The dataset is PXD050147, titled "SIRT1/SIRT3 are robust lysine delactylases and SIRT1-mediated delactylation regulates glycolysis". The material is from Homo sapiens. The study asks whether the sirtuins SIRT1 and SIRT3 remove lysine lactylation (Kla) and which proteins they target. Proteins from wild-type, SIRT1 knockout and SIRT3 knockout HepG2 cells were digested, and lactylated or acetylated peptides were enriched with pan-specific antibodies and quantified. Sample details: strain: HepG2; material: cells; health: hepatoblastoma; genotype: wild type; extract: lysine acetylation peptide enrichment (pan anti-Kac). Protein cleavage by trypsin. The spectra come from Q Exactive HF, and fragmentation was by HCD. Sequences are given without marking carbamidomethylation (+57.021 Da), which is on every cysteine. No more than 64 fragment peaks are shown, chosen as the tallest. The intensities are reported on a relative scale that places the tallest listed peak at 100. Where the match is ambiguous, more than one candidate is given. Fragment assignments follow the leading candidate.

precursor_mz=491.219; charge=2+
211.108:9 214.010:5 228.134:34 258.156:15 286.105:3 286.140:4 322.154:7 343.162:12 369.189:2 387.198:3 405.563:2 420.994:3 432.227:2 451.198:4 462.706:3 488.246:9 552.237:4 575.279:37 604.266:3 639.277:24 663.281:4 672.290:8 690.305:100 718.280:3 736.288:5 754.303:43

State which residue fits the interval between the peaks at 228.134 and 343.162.
The match is aspartate (D): gap 115.028, residue mass 115.027.

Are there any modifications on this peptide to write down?
Yes (acetylation on K2 and oxidation on M7).

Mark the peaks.
211.11: b2-NH3+
228.13: b2+
258.16: y2-CH4SO+
286.14: internal K[Acetyl]D
322.15: y2+
343.16: b3+
387.20: y3-CH4SO+
451.20: y3+
462.71: y7++
488.25: y4-CH4SO+
575.28: y5-CH4SO+
639.28: y5+
690.31: y6-CH4SO+
736.29: y6-H2O+
754.30: y6+

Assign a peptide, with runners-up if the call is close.
GK[Acetyl]DSTEM[Oxidation]R
Chance of being right: 0.99

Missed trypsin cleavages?
None.

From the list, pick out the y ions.
y2, y3, y5, y6 and y7.

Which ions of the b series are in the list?
b2 and b3.